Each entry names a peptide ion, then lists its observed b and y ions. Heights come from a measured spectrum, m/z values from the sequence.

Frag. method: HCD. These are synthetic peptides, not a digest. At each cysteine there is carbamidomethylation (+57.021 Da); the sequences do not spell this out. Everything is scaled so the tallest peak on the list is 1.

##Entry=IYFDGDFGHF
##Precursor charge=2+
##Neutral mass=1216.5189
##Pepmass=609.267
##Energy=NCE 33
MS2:
941.38[1.000] y8,
794.31[0.910] y7,
303.15[0.450] y2,
277.15[0.440] b2,
679.28[0.360] y6,
360.17[0.270] y3,
507.24[0.270] y4,
1104.44[0.210] y9,
166.09[0.190] y1,
471.19[0.060] y8 2+,
622.26[0.060] y5
//

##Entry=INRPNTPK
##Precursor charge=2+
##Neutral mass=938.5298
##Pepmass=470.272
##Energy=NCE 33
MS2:
244.17[1.000] y2,
696.38[0.930] b6,
595.33[0.350] b5,
826.45[0.300] y7,
384.24[0.270] b3,
147.11[0.210] y1,
556.31[0.160] y5,
413.73[0.130] y7 2+,
348.69[0.110] b6 2+,
345.21[0.080] y3,
712.41[0.070] y6,
228.13[0.050] b2,
298.17[0.040] b5 2+,
793.43[0.040] b7,
397.22[0.030] b7 2+,
459.26[0.030] y4
//

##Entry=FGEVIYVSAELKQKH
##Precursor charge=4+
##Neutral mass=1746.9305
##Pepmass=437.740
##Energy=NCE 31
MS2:
156.08[1.000] y1,
470.76[1.000] y8 2+,
334.14[0.720] b3,
433.21[0.520] b4,
520.30[0.510] y9 2+,
205.10[0.230] b2,
601.83[0.220] y10 2+,
427.25[0.190] y7 2+,
546.29[0.150] b5,
540.33[0.140] y4,
940.52[0.130] y8,
653.41[0.110] y5,
284.17[0.070] y2,
327.21[0.070] y5 2+,
391.73[0.070] y6 2+,
412.23[0.070] y3,
782.45[0.070] y6,
853.49[0.060] y7,
709.36[0.050] b6,
658.37[0.030] y11 2+,
314.18[0.020] y8 3+,
401.56[0.020] y10 3+,
472.27[0.020] y12 3+,
270.67[0.010] y4 2+,
347.20[0.010] y9 3+
//

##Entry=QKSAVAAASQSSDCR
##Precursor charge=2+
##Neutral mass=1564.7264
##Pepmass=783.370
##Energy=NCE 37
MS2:
1052.44[1.000] y10,
335.15[0.920] y2,
1309.58[0.590] y13,
981.41[0.550] y9,
910.37[0.430] y8,
1151.51[0.310] y11,
839.33[0.300] y7,
1222.55[0.230] y12,
624.24[0.090] y5,
175.12[0.080] y1,
344.19[0.080] b3,
257.16[0.070] b2,
752.30[0.060] y6,
537.21[0.050] y4,
415.23[0.020] b4,
450.18[0.020] y3,
514.30[0.020] b5,
719.34[0.020] y14 2+
//

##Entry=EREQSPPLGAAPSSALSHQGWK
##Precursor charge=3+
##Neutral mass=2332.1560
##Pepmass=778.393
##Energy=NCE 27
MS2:
1197.60[1.000] y11,
599.30[0.978] y11 2+,
533.27[0.652] b10 2+,
1136.57[0.630] b11,
497.75[0.326] b9 2+,
568.79[0.261] b11 2+,
1065.53[0.261] b10,
634.82[0.174] y12 2+,
742.36[0.174] y6,
630.28[0.152] b5,
994.50[0.152] b9,
1100.55[0.152] y10,
855.45[0.130] y7,
926.48[0.130] y8,
937.47[0.130] b8,
1013.52[0.130] y9,
412.70[0.109] b7 2+,
364.17[0.087] b6 2+,
469.24[0.087] b8 2+,
852.45[0.087] y17 2+,
147.11[0.065] y1,
390.21[0.065] y3,
543.25[0.065] b4,
655.33[0.065] y5,
1268.64[0.065] y12,
1396.70[0.065] y14,
507.26[0.043] y9 2+,
518.27[0.043] y4,
550.78[0.043] y10 2+,
670.34[0.043] y13 2+,
698.85[0.043] y14 2+,
972.48[0.043] b19 2+,
1094.03[0.022] b21 2+
//

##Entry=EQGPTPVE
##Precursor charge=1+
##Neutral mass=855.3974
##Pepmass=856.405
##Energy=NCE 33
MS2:
344.18[1.000] y3,
599.30[0.120] y6,
247.13[0.080] y2,
258.11[0.070] b2,
445.23[0.060] y4,
513.23[0.060] b5,
542.28[0.060] y5,
315.13[0.040] b3,
709.35[0.040] b7
//

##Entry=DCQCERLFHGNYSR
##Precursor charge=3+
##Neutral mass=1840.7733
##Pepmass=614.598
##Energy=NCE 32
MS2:
783.87[1.000] y12 2+,
596.28[0.978] y5,
719.84[0.910] y11 2+,
733.34[0.461] y6,
367.17[0.449] y6 2+,
1109.45[0.292] b8,
276.06[0.270] b2,
575.30[0.247] y9 2+,
639.82[0.247] y10 2+,
425.15[0.146] b6 2+,
175.12[0.135] y1,
539.26[0.135] y4,
962.38[0.124] b7,
880.41[0.112] y7,
849.30[0.090] b6,
623.76[0.079] b9 2+,
481.69[0.056] b7 2+,
993.49[0.056] y8,
404.12[0.045] b3,
425.21[0.045] y3,
440.71[0.045] y7 2+,
652.27[0.034] b10 2+,
709.29[0.034] b11 2+,
863.88[0.034] y13 2+,
262.15[0.022] y2,
790.82[0.011] b12 2+,
834.34[0.011] b13 2+
//

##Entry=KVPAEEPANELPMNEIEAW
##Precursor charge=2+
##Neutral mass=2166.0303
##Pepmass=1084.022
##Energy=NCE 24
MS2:
1178.61[1.000] b11,
981.98[0.910] b18 2+,
989.44[0.790] y8,
946.46[0.730] b17 2+,
825.40[0.640] b15 2+,
881.94[0.430] b16 2+,
654.35[0.320] b6,
205.10[0.190] y1,
228.17[0.190] b2,
1065.52[0.170] b10,
405.18[0.160] y3,
276.13[0.140] y2,
1102.52[0.090] y9,
525.30[0.080] b5,
518.26[0.070] y4,
761.35[0.070] y6,
760.87[0.050] b14 2+,
822.44[0.050] b8,
936.48[0.050] b9,
1406.70[0.050] b13,
1513.70[0.040] y13,
647.30[0.030] y5,
396.26[0.020] b4,
638.33[0.020] b12 2+,
1520.74[0.020] b14
//

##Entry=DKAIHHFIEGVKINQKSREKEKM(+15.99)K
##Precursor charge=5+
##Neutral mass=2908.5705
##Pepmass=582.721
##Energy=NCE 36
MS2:
565.31[1.000] b5,
147.11[0.987] y1,
679.38[0.722] y5,
244.13[0.583] b2,
294.15[0.519] y2,
425.22[0.506] b7 2+,
315.17[0.481] b3,
711.38[0.456] y11 2+,
767.92[0.392] y12 2+,
782.43[0.392] y19 3+,
702.37[0.342] b6,
351.69[0.329] b6 2+,
574.80[0.329] b10 2+,
459.25[0.316] b12 3+,
687.72[0.304] y17 3+,
688.38[0.266] b12 2+,
650.03[0.240] y16 3+,
654.36[0.228] y10 2+,
607.01[0.203] y15 3+,
831.97[0.190] y13 2+,
590.33[0.177] y9 2+,
428.25[0.165] b4,
422.24[0.152] y3,
624.33[0.152] b11 2+,
736.74[0.152] y18 3+,
481.76[0.139] b8 2+,
526.28[0.127] y8 2+,
551.29[0.114] y4,
546.29[0.101] b9 2+,
849.44[0.101] b7,
512.28[0.089] y12 3+,
554.98[0.089] y13 3+,
910.01[0.089] y15 2+,
974.54[0.089] y16 2+,
577.65[0.076] b15 3+,
649.36[0.076] b17 3+,
808.42[0.076] y6,
620.35[0.063] b16 3+,
482.77[0.051] y7 2+
//

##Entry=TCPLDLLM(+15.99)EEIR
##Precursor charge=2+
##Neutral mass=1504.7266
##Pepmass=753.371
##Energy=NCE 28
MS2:
622.83[1.000] y10 2+,
1244.66[0.730] y10,
262.09[0.510] b2,
1034.52[0.210] y8,
693.32[0.120] y5,
806.41[0.120] y6,
919.49[0.090] y7,
702.85[0.070] y11 2+,
1147.60[0.060] y9,
288.20[0.050] y2,
175.12[0.030] y1,
472.22[0.030] b4,
546.29[0.030] y4,
700.33[0.030] b6,
359.14[0.020] b3,
417.25[0.020] y3,
587.25[0.020] b5,
813.42[0.020] b7
//

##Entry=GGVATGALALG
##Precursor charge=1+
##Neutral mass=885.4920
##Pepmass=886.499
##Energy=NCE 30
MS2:
698.38[1.000] b9,
514.26[0.880] b7,
627.35[0.851] b8,
285.16[0.433] b4,
214.12[0.313] b3,
443.22[0.269] b6,
386.20[0.209] b5,
189.12[0.164] y2,
811.47[0.164] b10
//

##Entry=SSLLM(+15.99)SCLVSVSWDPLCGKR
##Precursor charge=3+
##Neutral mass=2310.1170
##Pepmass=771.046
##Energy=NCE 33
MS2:
730.40[1.000] y6,
1118.54[0.370] y9,
1304.64[0.270] y11,
365.71[0.250] y6 2+,
845.43[0.230] y7,
175.12[0.220] y1,
288.16[0.170] b3,
1031.51[0.170] y8,
520.27[0.130] y4,
882.43[0.130] y15 2+,
955.95[0.120] y16 2+,
175.07[0.100] b2,
1217.61[0.090] y10,
1193.59[0.080] b11,
1403.71[0.080] y12,
360.24[0.040] y3,
423.22[0.040] y7 2+,
559.77[0.040] y9 2+,
633.35[0.040] y5,
652.82[0.040] y11 2+,
702.36[0.040] y12 2+,
838.92[0.040] y14 2+,
1012.49[0.040] y17 2+,
401.24[0.030] b4
//

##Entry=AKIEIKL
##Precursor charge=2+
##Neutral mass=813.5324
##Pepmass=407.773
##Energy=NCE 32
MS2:
260.20[1.000] y2,
200.14[0.560] b2,
615.41[0.540] y5,
132.10[0.400] y1,
373.28[0.390] y3,
502.32[0.390] y4,
442.27[0.230] b4,
313.22[0.210] b3,
372.25[0.190] y6 2+,
555.35[0.140] b5,
683.45[0.050] b6,
743.50[0.040] y6
//

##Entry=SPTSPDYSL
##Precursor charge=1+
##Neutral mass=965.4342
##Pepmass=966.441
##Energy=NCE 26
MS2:
594.28[1.000] y5,
748.31[0.300] b7,
681.31[0.240] y6,
835.35[0.170] b8,
585.25[0.150] b6,
373.17[0.120] b4,
879.41[0.070] y8,
382.20[0.040] y3,
185.09[0.030] b2,
286.14[0.030] b3,
782.36[0.030] y7,
470.22[0.020] b5
//